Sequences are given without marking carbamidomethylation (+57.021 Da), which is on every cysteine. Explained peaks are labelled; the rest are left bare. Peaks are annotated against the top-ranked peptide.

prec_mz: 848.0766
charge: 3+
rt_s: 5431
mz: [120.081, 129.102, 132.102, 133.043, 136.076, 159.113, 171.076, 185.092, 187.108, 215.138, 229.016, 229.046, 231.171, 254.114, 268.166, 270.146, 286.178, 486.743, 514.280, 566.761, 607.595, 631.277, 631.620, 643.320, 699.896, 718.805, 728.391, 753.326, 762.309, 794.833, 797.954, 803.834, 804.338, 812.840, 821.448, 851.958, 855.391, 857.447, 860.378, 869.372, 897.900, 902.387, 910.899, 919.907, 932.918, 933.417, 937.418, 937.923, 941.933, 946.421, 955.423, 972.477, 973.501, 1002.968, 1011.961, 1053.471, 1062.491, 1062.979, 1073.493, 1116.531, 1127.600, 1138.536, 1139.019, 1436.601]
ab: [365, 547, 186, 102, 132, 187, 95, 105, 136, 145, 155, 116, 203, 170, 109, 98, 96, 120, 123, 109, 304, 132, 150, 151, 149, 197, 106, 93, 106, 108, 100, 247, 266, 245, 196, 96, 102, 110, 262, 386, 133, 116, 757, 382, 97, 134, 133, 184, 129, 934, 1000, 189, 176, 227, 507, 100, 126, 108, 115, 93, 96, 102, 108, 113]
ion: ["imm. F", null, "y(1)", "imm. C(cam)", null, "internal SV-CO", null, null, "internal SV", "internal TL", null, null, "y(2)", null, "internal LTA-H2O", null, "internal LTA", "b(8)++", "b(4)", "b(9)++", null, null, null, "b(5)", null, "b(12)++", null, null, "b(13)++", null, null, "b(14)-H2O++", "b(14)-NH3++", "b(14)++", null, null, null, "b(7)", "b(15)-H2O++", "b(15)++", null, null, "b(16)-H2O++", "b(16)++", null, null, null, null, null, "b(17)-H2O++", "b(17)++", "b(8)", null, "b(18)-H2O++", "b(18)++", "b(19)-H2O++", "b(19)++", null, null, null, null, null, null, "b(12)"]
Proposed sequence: KTFHETLDCCGSSTLTALTTSVL 0.99
Modified residues: only the fixed ones
Precursor mass error: -0.4 ppm
Bond coverage: 15 of 22
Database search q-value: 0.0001
Observed mass: 2541.208 Da

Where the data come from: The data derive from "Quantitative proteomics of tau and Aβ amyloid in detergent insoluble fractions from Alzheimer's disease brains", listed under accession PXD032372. The sample was obtained from Homo sapiens. Recorded for this sample: material: frontal cortex; clinical group: Alzheimer's disease. The proteins had been digested by Lys-N. Fragmentation: HCD; instrument: Orbitrap Eclipse.